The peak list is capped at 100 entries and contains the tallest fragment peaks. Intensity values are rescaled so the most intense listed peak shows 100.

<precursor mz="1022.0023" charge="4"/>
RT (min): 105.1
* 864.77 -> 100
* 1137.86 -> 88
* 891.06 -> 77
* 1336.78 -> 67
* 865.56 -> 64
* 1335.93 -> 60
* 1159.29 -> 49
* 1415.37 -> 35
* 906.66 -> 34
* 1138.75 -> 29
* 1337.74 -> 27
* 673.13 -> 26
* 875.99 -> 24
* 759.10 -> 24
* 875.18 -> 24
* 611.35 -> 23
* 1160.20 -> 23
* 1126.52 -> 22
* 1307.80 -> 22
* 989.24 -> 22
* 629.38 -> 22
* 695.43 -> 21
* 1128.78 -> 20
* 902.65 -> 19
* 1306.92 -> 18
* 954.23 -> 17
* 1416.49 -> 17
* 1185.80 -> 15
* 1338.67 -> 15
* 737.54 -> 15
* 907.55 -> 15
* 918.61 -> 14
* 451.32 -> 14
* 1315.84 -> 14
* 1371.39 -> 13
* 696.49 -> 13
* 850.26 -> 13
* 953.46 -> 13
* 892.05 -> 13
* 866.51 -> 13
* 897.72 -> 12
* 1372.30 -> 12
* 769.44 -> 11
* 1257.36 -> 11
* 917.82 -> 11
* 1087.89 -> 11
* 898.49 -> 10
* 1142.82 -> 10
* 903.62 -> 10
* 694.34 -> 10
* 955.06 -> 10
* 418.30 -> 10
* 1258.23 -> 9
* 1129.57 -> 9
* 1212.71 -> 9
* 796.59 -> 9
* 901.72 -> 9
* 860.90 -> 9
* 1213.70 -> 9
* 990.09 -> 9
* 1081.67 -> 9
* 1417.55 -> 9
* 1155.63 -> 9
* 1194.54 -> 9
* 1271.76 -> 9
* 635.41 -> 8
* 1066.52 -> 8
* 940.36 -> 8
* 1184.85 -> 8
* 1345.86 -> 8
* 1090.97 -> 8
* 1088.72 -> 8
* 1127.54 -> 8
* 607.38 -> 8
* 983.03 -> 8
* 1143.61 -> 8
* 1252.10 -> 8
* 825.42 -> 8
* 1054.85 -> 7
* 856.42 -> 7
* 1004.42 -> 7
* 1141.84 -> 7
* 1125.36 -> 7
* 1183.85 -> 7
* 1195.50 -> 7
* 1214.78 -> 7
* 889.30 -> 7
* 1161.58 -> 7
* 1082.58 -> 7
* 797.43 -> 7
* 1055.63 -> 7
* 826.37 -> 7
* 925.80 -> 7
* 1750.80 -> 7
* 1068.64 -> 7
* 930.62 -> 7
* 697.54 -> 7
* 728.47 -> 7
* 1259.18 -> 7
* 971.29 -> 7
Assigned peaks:
m/z 451.32: y1 +K(+304.21)
m/z 611.35: y2 +C(+57.02)
m/z 825.42: y4 +DV
m/z 629.38: y5 2+ +K(+304.21)
m/z 673.13: y6 2+ +S
m/z 737.54: y7 2+ +E
m/z 1137.86: y15 2+
m/z 1194.54: y16 2+ +L
m/z 796.59: y16 3+
m/z 1335.93: y19 2+ +PAD
m/z 891.06: y19 3+
m/z 1155.63: b10
m/z 850.26: b15 2+
m/z 906.66: b16 2+ +L
m/z 1054.85: b19 2+ +PSL
m/z 1183.85: b22 2+ +AAD
m/z 1257.36: b23 2+ +F
m/z 1306.92: b24 2+ +V
m/z 1371.39: b25 2+ +E
m/z 1159.29: b29 3+
m/z 1081.67: b20-H2O 2+ or b27-H2O 3+
m/z 1090.97: b20 2+ or y24-H2O 3+
Candidates, best first:
#1 SHC(+57.02)IAEVENDEMPADLPSLAADFVESK(+304.21)DVC(+57.02)K(+304.21) - 99%
Mods: carbamidomethylation on C3, a TMTpro tag on K27, carbamidomethylation on C30 and a TMTpro tag on K31
Calculated monoisotopic mass: 4083.9725 Da
Bonds covered: 13 of 30
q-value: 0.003
Protein's organism: Homo sapiens
Observed mass: 4083.980 Da

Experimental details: The sample was taken from Homo sapiens. Sample details: material: retina (macular punch inferior to fovea); mixed in multiplex: post-mortem interval 12 h and 18 h, 7 donors; fraction: high pH fraction 23% acetonitrile. Enzyme used for proteolysis: trypsin. Mass spectrometer Orbitrap Eclipse, fragmentation CID. Low-resolution MS/MS; allow 0.5 m/z on fragment masses.